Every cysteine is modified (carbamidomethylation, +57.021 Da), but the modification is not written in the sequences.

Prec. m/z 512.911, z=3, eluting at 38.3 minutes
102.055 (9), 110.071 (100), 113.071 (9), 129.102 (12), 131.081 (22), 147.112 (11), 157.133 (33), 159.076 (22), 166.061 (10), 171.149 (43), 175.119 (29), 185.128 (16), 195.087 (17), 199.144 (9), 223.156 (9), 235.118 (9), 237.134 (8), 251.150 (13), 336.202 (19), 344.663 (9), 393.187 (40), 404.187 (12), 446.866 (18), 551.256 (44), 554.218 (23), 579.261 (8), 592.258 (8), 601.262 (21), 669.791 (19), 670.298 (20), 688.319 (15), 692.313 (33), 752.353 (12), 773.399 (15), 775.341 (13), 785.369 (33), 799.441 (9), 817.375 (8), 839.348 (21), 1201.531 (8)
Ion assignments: 175.119: y1+, 404.187: y3+, 551.256: y4+, 688.319: y5+, 344.663: y5++, 785.369: y6+, 393.187: y6++, 1201.531: y10+, 601.262: y10++, 669.791: y11++, 446.866: y11+++, 199.144: b2+, 336.202: b3+, 752.353: b7+, 670.298: y5-H2O+, 592.258: y10-H2O++, 171.149: a2+, 131.081: int GT-CO, 159.076: int GT, 195.087: int HG, 235.118: int PH, 237.134: int VH, 102.055: immonium E, 110.071: immonium H
Peptide call: VVHGTEEPHFNDR
Posterior probability: 99%
Modified residues: none | Theoretical neutral mass: 1535.7117 Da | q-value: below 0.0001 | Order not shown by the fragments: G4-E7, N11-D12

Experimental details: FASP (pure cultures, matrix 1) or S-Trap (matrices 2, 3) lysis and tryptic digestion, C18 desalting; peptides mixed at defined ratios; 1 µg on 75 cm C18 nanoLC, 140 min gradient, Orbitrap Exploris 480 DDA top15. Enzyme: trypsin. Tandem mass spectra were obtained on Orbitrap Exploris 480 by means of HCD fragmentation.